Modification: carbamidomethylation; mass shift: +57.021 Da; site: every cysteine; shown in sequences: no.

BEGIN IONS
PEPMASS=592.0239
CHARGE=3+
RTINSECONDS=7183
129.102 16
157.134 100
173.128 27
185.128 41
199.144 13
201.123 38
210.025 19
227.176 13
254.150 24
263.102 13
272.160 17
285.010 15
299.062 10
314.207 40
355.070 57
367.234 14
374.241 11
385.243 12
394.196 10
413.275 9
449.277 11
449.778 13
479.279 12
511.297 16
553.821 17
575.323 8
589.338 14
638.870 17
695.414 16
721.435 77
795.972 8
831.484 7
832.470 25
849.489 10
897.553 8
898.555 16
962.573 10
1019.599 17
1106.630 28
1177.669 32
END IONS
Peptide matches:
  AISLLVASGIQPLHNLK, firm
Modifications: none | Chemical formula: C81H140N22O22 | Calculated mass: 1773.0513 Da | Precursor mass error: -0.8 ppm | Backbone bonds with an ion: 12 of 16 | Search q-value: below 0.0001 | Species: Caenorhabditis elegans | Measured neutral mass: 1773.050 Da | Order not shown by the fragments: A1-I2, P12-L13, N15-K17
Assigned peaks: 374.241 is y3; 511.297 is y4; 721.435 is y6; 849.489 is y7; 962.573 is y8; 1019.599 is y9; 1106.630 is y10; 553.821 is y10^2+; 1177.669 is y11; 589.338 is y11^2+; 638.870 is y12^2+; 695.414 is y13^2+; 185.128 is b2; 272.160 is b3; 385.243 is b4; 129.102 is y1-H2O; 832.470 is y7-NH3; 254.150 is b3-H2O; 367.234 is b4-H2O; 157.134 is a2; 173.128 is int(IS-CO); 201.123 is int(IS); 227.176 is int(LL); 314.207 is int(ISL); 413.275 is int(SLLV)

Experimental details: The sample material stems from Caenorhabditis elegans. The sample: material: whole worms; extract: tryptic digest of worm lysate. Digestion was done with trypsin. Instrument: Q Exactive.